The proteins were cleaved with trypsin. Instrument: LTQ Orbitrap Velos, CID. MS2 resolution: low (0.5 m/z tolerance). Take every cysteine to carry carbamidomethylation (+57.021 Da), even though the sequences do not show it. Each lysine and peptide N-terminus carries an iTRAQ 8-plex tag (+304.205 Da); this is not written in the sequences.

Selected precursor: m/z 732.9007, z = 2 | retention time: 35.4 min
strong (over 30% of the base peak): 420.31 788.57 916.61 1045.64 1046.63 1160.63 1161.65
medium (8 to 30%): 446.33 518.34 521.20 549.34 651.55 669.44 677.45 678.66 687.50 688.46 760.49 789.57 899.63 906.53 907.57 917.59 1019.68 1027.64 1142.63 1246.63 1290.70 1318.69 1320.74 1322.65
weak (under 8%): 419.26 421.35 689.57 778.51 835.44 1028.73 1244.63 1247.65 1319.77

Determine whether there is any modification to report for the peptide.
No reportable modification.

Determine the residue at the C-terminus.
Arginine (R)

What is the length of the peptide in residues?
11 residues long.

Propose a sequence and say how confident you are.
DEQTGAITVAR [99%]

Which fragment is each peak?
420.31  b(1)
1045.64  y(10)
1046.63  y(10) M+1
916.61  y(9)
788.57  y(8)
687.50  y(7)
906.53  b(6)
677.45  b(3)
549.34  b(2)
1019.68  b(7)
1027.64  y(10)-H2O
917.59  y(9) M+1
446.33  y(4)
688.46  y(7) M+1
899.63  y(9)-NH3
789.57  y(8) M+1
760.49  b(4)-H2O
1290.70  b(10)
907.57  b(6) M+1
669.44  y(7)-H2O
778.51  b(4)
835.44  b(5)
421.35  b(1) M+1
1028.73  y(10)-H2O M+1

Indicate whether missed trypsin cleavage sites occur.
No, none.